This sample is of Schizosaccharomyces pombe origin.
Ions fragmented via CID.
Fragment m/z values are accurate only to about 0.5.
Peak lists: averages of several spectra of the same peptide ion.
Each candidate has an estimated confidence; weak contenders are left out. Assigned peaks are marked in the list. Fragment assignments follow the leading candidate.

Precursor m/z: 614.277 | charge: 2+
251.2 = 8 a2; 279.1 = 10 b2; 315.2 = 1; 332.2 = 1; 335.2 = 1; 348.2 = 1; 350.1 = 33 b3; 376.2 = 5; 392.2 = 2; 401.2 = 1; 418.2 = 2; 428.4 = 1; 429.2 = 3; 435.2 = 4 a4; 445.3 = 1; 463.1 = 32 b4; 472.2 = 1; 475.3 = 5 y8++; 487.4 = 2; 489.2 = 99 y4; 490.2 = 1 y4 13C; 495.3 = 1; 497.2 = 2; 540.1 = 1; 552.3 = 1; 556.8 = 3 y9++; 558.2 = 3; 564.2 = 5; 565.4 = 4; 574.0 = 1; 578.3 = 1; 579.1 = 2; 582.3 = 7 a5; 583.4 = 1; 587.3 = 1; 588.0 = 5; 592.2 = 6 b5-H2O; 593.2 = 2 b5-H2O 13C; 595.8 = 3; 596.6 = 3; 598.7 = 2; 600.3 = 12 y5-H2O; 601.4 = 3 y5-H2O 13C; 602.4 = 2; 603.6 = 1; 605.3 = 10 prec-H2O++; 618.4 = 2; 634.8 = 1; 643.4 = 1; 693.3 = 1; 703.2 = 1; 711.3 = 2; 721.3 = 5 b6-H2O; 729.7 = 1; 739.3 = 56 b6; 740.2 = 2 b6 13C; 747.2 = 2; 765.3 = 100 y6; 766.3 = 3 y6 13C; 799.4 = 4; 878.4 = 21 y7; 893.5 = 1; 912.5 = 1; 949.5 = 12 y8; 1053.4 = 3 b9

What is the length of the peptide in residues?
10 amino acid residues.

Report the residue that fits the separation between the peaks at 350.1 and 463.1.
A difference of 113.0 is observed; it matches leucine or isoleucine (L/I), residue mass 113.1.

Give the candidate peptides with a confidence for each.
#1 DYALFEPGC[+57.0215]R: 99%

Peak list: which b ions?
b2, b3, b4, b6 and b9.

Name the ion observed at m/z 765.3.
That peak, m/z 765.3, is y6: the last 6 residues (FEPGCR), charge 1+.